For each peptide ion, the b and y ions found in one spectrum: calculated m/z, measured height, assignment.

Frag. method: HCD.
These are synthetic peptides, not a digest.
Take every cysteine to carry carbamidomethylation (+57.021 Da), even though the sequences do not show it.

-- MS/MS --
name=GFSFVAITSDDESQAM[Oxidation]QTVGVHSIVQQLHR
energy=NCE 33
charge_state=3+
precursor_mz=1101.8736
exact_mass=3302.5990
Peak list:
m=1601.887 h=0.30 = y14
m=1473.828 h=0.31 = y13
m=1383.677 h=0.36 = y25 2+
m=1372.781 h=0.33 = y12
m=1348.159 h=0.31 = y24 2+
m=1291.617 h=0.75 = y23 2+
m=1273.712 h=1.00 = y11
m=1241.093 h=0.34 = y22 2+
m=1197.577 h=0.19 = y21 2+
m=1140.063 h=0.20 = y20 2+
m=1117.623 h=0.95 = y9
m=1018.029 h=0.19 = y18 2+
m=980.564 h=0.76 = y8
m=893.532 h=0.23 = y7
m=780.448 h=0.41 = y6
m=681.379 h=0.26 = y5
m=553.320 h=0.17 = y4
m=538.266 h=0.17 = b5
m=425.262 h=0.24 = y3
m=292.129 h=0.39 = b3
m=205.097 h=0.30 = b2
m=175.119 h=0.79 = y1

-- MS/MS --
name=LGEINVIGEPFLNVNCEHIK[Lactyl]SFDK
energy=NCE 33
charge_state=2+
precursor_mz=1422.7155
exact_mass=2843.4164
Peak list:
m=1169.620 h=0.26 = b11
m=946.499 h=0.29 = y7
m=809.440 h=0.21 = y6
m=796.456 h=0.14 = b8
m=739.435 h=0.18 = b7
m=696.356 h=0.51 = y5
m=626.351 h=0.59 = b6
m=527.282 h=0.28 = b5
m=496.240 h=0.46 = y4
m=413.239 h=0.17 = b4
m=300.155 h=1.00 = b3
m=171.113 h=0.24 = b2
m=147.113 h=0.15 = y1

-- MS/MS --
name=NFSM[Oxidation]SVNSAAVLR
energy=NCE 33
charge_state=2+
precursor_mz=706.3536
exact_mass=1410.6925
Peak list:
m=1150.589 h=0.45 = y11
m=1063.556 h=0.25 = y10
m=916.521 h=1.00 = y9
m=829.489 h=0.41 = y8
m=730.421 h=0.96 = y7
m=682.286 h=0.05 = b6
m=616.378 h=0.29 = y6
m=583.218 h=0.02 = b5
m=532.282 h=0.02 = y10 2+
m=529.346 h=0.18 = y5
m=496.186 h=0.02 = b4
m=458.309 h=0.17 = y4
m=387.271 h=0.10 = y3
m=349.151 h=0.12 = b3
m=288.203 h=0.18 = y2
m=262.119 h=0.39 = b2
m=175.119 h=0.26 = y1

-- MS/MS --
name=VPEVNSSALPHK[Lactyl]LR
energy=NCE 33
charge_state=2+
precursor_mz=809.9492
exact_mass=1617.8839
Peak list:
m=1422.770 h=0.22 = y12
m=1293.727 h=0.39 = y11
m=1194.659 h=0.69 = y10
m=1080.616 h=0.35 = y9
m=993.584 h=0.29 = y8
m=906.552 h=0.24 = y7
m=835.515 h=0.18 = y6
m=760.415 h=0.36 = y13 2+
m=722.431 h=1.00 = y5
m=647.367 h=0.10 = y11 2+
m=488.319 h=0.07 = y3
m=425.239 h=0.12 = b4
m=326.171 h=0.64 = b3
m=288.203 h=0.09 = y2
m=197.128 h=0.24 = b2
m=175.119 h=0.20 = y1

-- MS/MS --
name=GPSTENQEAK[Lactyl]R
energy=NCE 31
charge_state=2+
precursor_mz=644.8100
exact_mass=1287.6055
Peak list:
m=1134.539 h=0.57 = y9
m=1114.501 h=0.01 = b10
m=1047.506 h=0.64 = y8
m=946.459 h=0.45 = y7
m=817.416 h=0.83 = y6
m=714.305 h=0.05 = b7
m=703.373 h=0.50 = y5
m=616.299 h=0.31 = y10 2+
m=586.247 h=0.08 = b6
m=575.315 h=0.57 = y4
m=473.733 h=0.01 = y7 2+
m=472.204 h=0.11 = b5
m=446.272 h=0.32 = y3
m=409.212 h=0.03 = y6 2+
m=375.235 h=0.17 = y2
m=343.161 h=0.15 = b4
m=242.114 h=0.26 = b3
m=175.119 h=1.00 = y1
m=155.081 h=0.62 = b2

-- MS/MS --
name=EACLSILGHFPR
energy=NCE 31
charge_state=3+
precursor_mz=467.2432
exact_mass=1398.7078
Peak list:
m=926.521 h=0.39 = y8
m=839.489 h=0.01 = y7
m=726.405 h=0.55 = y6
m=635.840 h=0.10 = y11 2+
m=613.320 h=1.00 = y5
m=600.321 h=0.22 = y10 2+
m=556.299 h=0.56 = y4
m=520.306 h=0.53 = y9 2+
m=491.245 h=0.03 = b9 2+
m=463.764 h=0.88 = y8 2+
m=420.248 h=0.19 = y7 2+
m=419.240 h=0.32 = y3
m=363.706 h=0.52 = y6 2+
m=361.118 h=0.11 = b3
m=307.164 h=0.28 = y5 2+
m=278.653 h=0.08 = y4 2+
m=272.172 h=0.45 = y2
m=210.124 h=0.01 = y3 2+
m=201.087 h=0.15 = b2
m=175.119 h=0.28 = y1

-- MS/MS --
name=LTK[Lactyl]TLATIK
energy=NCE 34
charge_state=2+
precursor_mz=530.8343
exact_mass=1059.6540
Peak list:
m=947.577 h=0.49 = y8
m=846.529 h=0.81 = y7
m=646.413 h=1.00 = y6
m=545.366 h=0.28 = y5
m=516.303 h=0.03 = b4
m=474.292 h=0.20 = y8 2+
m=432.282 h=0.24 = y4
m=423.768 h=0.13 = y7 2+
m=415.255 h=0.09 = b3
m=361.245 h=0.23 = y3
m=260.197 h=0.24 = y2
m=215.139 h=0.54 = b2
m=147.113 h=0.51 = y1

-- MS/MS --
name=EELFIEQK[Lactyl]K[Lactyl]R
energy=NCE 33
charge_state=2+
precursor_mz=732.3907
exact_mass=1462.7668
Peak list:
m=1205.689 h=0.20 = y8
m=1092.605 h=0.60 = y7
m=945.536 h=0.86 = y6
m=832.452 h=1.00 = y5
m=703.410 h=0.44 = y4
m=575.351 h=0.14 = y3
m=519.245 h=0.08 = b4
m=375.235 h=0.10 = y2
m=372.177 h=0.24 = b3
m=259.092 h=0.59 = b2
m=175.119 h=0.36 = y1

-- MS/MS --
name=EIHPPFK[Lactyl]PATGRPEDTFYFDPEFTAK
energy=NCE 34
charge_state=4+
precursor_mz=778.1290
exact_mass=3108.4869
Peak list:
m=1480.663 h=0.02 = y12
m=1365.658 h=0.06 = y23 2+
m=1209.574 h=0.04 = b20 2+
m=1117.520 h=0.10 = y9
m=1095.013 h=0.14 = y19 2+
m=1078.526 h=0.10 = b18 2+
m=1046.487 h=0.02 = y18 2+
m=1010.968 h=0.04 = y17 2+
m=996.994 h=0.15 = b17 2+
m=960.444 h=0.02 = y16 2+
m=956.461 h=0.05 = y24 3+
m=954.457 h=0.27 = y8
m=923.460 h=0.20 = b16 2+
m=921.483 h=0.12 = b7
m=872.936 h=0.11 = b15 2+
m=807.388 h=0.32 = y7
m=721.367 h=0.10 = b6
m=692.361 h=1.00 = y6
m=595.309 h=0.08 = y5
m=477.246 h=0.04 = b4
m=466.266 h=0.21 = y4
m=461.245 h=0.04 = b7 2+
m=380.193 h=0.49 = b3
m=346.684 h=0.20 = y6 2+
m=319.198 h=0.15 = y3
m=243.134 h=0.02 = b2
m=218.150 h=0.07 = y2
m=147.113 h=0.11 = y1

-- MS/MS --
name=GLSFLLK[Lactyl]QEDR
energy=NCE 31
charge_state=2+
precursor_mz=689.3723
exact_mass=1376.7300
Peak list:
m=1207.632 h=0.29 = y9
m=1120.600 h=0.18 = y8
m=973.531 h=0.60 = y7
m=959.556 h=0.01 = b8
m=860.447 h=0.97 = y6
m=831.497 h=0.03 = b7
m=747.363 h=1.00 = y5
m=631.381 h=0.03 = b6
m=602.316 h=0.01 = b10 2+
m=560.803 h=0.01 = y8 2+
m=547.247 h=0.49 = y4
m=518.297 h=0.07 = b5
m=487.269 h=0.07 = y7 2+
m=430.727 h=0.06 = y6 2+
m=419.188 h=0.15 = y3
m=416.252 h=0.03 = b7 2+
m=405.213 h=0.16 = b4
m=374.185 h=0.10 = y5 2+
m=290.146 h=0.20 = y2
m=258.145 h=0.30 = b3
m=175.119 h=0.42 = y1
m=171.113 h=0.44 = b2

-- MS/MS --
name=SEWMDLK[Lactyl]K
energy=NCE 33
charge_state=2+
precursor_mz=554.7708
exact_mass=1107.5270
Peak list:
m=892.460 h=1.00 = y6
m=706.380 h=0.92 = y5
m=575.340 h=0.86 = y4
m=460.313 h=0.33 = y3
m=403.161 h=0.15 = b3
m=347.229 h=0.67 = y2
m=217.082 h=0.57 = b2
m=147.113 h=0.48 = y1

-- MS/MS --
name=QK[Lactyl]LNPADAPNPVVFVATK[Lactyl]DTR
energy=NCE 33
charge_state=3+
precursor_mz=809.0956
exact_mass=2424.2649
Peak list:
m=1515.817 h=0.07 = y13
m=1418.764 h=0.08 = y12
m=1304.721 h=0.45 = y11
m=1207.668 h=0.12 = y10
m=1121.559 h=0.38 = b10
m=1108.600 h=0.95 = y9
m=1009.531 h=1.00 = y8
m=910.463 h=0.69 = b8
m=862.463 h=0.43 = y7
m=839.426 h=0.19 = b7
m=763.394 h=0.62 = y6
m=724.399 h=0.06 = b6
m=708.878 h=0.02 = b13 2+
m=692.357 h=0.28 = y5
m=659.344 h=0.03 = b12 2+
m=653.362 h=0.03 = b5
m=652.864 h=0.03 = y11 2+
m=609.809 h=0.07 = b11 2+
m=591.310 h=0.12 = y4
m=561.283 h=0.05 = b10 2+
m=556.309 h=0.22 = b4
m=504.261 h=0.02 = b9 2+
m=455.735 h=0.05 = b8 2+
m=442.266 h=0.09 = b3
m=420.217 h=0.12 = b7 2+
m=391.194 h=0.12 = y3
m=362.703 h=0.04 = b6 2+
m=329.182 h=0.15 = b2
m=327.184 h=0.05 = b5 2+
m=276.167 h=0.44 = y2
m=175.119 h=0.31 = y1